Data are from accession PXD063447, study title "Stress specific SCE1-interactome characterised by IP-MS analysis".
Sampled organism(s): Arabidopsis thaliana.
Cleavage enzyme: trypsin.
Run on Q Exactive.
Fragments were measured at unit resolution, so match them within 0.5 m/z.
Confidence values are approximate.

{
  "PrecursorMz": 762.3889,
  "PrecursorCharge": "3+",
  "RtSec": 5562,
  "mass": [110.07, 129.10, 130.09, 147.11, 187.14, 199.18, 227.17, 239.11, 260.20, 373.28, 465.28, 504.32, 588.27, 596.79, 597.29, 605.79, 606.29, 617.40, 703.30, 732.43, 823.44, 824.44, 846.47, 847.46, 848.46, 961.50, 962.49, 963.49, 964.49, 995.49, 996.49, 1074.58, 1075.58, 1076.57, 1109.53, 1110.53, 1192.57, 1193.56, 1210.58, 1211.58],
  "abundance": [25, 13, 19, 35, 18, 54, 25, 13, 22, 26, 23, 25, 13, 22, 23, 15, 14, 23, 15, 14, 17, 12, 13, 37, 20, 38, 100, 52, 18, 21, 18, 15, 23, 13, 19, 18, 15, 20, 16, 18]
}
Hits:
1. SFPDISTSFVELILDGTSIDK as its M+1 isotope - 0.35
Precursor neutral mass: 2284.145 Da (M+1 peak)
Interpreted peaks: y1-H2O+ 129.10 | y1-NH3+ 130.09 | y1+ 147.11 | b11-H2O++ 596.79 | b11++ 605.79 | y9+ 961.50 | y10+ 1074.58 | b11-H2O+ 1192.57 | b11+ 1210.58